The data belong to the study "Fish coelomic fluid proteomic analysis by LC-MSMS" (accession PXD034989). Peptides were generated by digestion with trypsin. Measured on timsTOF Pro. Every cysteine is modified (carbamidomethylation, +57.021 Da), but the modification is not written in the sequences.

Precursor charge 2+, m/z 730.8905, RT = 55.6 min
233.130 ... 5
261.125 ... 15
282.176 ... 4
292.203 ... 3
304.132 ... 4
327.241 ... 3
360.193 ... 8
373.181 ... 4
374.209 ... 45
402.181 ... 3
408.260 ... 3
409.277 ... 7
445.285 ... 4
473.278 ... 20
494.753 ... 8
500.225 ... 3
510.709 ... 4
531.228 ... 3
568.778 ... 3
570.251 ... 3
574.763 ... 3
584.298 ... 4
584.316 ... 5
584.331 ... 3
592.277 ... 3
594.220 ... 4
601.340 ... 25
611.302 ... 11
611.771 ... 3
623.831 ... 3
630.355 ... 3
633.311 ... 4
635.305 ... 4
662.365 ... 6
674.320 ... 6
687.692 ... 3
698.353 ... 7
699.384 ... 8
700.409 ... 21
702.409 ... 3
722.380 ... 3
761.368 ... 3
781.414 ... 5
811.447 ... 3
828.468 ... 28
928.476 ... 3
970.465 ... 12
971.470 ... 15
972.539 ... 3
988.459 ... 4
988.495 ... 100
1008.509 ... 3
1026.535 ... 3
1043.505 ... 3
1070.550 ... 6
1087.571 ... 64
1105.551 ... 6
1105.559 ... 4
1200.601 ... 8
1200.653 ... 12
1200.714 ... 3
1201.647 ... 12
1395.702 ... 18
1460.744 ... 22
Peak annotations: {"360.193": "y3", "601.340": "y5", "700.409": "y6", "828.468": "y7", "494.753": "y8(2+)", "1087.571": "y9", "1200.653": "y10", "261.125": "b2", "374.209": "b3", "473.278": "b4", "633.311": "b5", "761.368": "b6", "988.495": "b8", "584.316": "y5-NH3", "811.447": "y7-NH3", "1070.550": "y9-NH3", "409.277": "b4-CH4SO", "971.470": "b8-NH3", "233.130": "a2", "445.285": "a4", "722.380": "precursor-NH3(2+)", "1201.647": "y10 M+1"}
Candidate sequences: {"M[Oxidation]LLVCQVQLNAR": "high"}
PTMs: oxidation on M1
Molecular formula: C61H109N19O18S2
Mass error: +1.7 ppm
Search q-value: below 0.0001
Source protein: High affinity immunoglobulin gamma Fc receptor I-like (LOC115163278, A0A673XBU2)
Location: 226-237
Observed mass: 1459.766 Da
Order taken from the database: M1-L2, N10-R12